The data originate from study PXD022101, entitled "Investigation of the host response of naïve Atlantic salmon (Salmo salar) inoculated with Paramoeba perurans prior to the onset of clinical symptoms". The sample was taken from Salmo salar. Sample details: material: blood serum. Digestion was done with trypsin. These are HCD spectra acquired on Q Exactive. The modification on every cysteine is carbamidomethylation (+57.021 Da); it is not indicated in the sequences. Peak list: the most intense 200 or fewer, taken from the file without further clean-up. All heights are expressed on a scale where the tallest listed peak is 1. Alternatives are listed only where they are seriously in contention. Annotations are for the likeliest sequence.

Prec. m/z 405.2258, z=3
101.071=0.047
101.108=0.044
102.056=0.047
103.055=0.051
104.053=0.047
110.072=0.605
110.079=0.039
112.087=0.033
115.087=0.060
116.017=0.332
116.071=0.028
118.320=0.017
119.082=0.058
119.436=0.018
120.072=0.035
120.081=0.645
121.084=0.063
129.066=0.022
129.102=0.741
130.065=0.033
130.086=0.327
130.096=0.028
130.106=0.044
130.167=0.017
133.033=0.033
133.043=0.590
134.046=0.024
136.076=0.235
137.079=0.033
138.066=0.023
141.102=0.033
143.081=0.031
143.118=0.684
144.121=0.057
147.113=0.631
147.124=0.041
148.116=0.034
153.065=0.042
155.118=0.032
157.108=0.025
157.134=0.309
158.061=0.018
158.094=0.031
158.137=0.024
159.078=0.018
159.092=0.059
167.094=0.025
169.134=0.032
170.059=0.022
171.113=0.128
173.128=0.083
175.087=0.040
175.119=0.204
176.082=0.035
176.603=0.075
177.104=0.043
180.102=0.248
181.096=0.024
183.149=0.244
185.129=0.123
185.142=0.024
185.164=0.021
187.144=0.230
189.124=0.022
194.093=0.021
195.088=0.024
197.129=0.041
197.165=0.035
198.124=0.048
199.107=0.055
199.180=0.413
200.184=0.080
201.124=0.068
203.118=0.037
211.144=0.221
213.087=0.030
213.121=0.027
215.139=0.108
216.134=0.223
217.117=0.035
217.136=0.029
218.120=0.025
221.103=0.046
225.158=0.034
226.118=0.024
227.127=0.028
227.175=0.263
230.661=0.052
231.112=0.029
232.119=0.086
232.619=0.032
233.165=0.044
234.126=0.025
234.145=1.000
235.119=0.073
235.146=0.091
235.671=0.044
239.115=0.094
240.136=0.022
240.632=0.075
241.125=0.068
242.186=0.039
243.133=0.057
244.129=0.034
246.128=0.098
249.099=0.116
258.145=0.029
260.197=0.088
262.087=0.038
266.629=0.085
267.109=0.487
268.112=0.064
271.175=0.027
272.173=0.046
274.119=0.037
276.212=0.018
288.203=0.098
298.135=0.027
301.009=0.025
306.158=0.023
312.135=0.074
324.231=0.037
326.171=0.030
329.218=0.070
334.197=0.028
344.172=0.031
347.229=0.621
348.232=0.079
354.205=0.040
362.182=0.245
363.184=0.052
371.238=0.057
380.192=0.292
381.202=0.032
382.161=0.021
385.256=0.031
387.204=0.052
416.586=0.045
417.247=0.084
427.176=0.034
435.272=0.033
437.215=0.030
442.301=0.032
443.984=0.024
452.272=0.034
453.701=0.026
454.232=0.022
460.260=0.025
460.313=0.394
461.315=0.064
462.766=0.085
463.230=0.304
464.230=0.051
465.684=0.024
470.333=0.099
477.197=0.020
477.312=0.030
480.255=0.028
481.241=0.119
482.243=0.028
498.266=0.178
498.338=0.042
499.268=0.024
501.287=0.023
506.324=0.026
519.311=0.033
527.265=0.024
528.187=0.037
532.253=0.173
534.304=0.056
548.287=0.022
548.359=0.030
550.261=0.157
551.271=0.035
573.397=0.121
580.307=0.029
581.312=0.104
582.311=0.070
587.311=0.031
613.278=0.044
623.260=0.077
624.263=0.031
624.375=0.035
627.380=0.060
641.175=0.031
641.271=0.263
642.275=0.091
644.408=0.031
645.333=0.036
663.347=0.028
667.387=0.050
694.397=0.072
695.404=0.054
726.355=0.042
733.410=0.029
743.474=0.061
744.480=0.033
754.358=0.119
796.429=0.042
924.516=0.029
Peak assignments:
147.11	y(1)
234.15	y(2)
347.23	y(3)
460.31	y(4)
230.66	y(4)++
573.40	y(5)
267.11	b(2)
380.19	b(3)
481.24	b(4)
241.13	b(4)++
641.27	b(5)
754.36	b(6)
129.10	y(1)-H2O
130.09	y(1)-NH3
216.13	y(2)-H2O
217.12	y(2)-NH3
329.22	y(3)-H2O
442.30	y(4)-H2O
249.10	b(2)-H2O
362.18	b(3)-H2O
463.23	b(4)-H2O
232.12	b(4)-H2O++
623.26	b(5)-H2O
312.14	b(5)-H2O++
239.12	a(2)
613.28	a(5)
173.13	int. LS-CO
187.14	int. IT-CO
197.13	int. IT-H2O
199.18	int. LI-CO
201.12	int. LS
215.14	int. IT
227.18	int. LI
243.13	int. EI
262.09	int. TC
387.20	int. CLI
101.11	imm(K)
102.06	imm(E)
110.07	imm(H)
133.04	imm(C(cam))
134.05	imm(C(cam)) 13C
148.12	y(1) 13C
200.18	int. LI-CO 13C
217.14	y(2)-H2O 13C
232.62	b(4)-H2O++ 13C
235.15	y(2) 13C
268.11	b(2) 13C
348.23	y(3) 13C
363.18	b(3)-H2O 13C
461.32	y(4) 13C
464.23	b(4)-H2O 13C
482.24	b(4) 13C
624.26	b(5)-H2O 13C
642.28	b(5) 13C
Putative peptide: HEITCLILSK 99%
Modifications: only the fixed ones
Calculated monoisotopic mass: 1212.6536 Da
Matched intensity: 53%
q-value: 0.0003
Order taken from the database: H1-E2